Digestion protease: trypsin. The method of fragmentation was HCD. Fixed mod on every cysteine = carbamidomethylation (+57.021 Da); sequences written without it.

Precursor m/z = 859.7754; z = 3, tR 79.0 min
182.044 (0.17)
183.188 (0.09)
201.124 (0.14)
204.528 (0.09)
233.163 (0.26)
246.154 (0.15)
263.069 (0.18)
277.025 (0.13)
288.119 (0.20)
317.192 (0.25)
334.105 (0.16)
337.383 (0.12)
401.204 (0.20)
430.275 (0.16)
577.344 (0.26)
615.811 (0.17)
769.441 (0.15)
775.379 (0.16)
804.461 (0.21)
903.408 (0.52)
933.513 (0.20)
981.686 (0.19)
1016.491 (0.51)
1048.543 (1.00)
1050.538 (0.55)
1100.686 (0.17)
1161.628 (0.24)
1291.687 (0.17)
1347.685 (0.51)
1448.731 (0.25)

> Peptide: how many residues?
23 residues in total.

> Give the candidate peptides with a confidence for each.
DM[Oxidation]ALEDVLIITGELDENLFLAAR
Est. probability: 99%

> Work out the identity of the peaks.
246.154 → y2
263.069 → b2
288.119 → internal-TGE
317.192 → y3
334.105 → b3
401.204 → internal-ITGE
430.275 → y4
577.344 → y5
804.461 → y7
903.408 → b8
933.513 → y8
1016.491 → b9
1048.543 → y9
1161.628 → y10
1347.685 → y12
1448.731 → y13

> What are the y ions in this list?
y2, y3, y4, y5, y7, y8, y9, y10, y12 and y13.